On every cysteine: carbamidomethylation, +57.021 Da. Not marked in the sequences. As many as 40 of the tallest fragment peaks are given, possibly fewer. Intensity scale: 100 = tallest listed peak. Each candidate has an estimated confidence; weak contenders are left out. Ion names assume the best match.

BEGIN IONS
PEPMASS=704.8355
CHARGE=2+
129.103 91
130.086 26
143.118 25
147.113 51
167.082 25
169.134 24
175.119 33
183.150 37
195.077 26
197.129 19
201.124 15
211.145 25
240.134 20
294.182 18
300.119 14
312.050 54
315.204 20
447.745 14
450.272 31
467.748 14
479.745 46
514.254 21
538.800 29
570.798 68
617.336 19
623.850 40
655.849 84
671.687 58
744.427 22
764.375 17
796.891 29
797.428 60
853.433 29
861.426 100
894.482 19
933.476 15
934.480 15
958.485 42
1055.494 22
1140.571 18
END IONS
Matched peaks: {"y1 +R": 175.119, "y6": 617.336, "y7 +M(ox)": 764.375, "y8 +P": 861.426, "y9 +P": 958.485, "y9 2+": 479.745, "y8-CH4SO": 797.428, "y9-CH4SO": 894.482, "y9-CH4SO 2+": 447.745, "y10-H3PO4 2+": 514.254, "y11-H3PO4 2+": 570.798, "b5-H3PO4": 450.272, "a2": 143.118, "p-H3PO4 2+": 655.849}
Peptide: GLLS(ph)PPM(ox)GQSGLR
Assignment confidence: 99%
Close rivals: none close
Mods: phosphorylation on S4 and oxidation on M7; Formula: C56H98N17O21PS; Calculated monoisotopic mass: 1407.6582 Da; Precursor error: -1.2 ppm; Share of listed intensity explained: 43%; Cleavages seen: 5 of 12; Observed mass: 1407.656 Da

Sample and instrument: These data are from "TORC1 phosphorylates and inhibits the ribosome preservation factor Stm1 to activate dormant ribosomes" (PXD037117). Species in the dataset: Saccharomyces cerevisiae and Homo sapiens. Sample details: extract: phosphopeptides (Fe(III)-IMAC enrichment). Analysis was carried out on Orbitrap Fusion Lumos.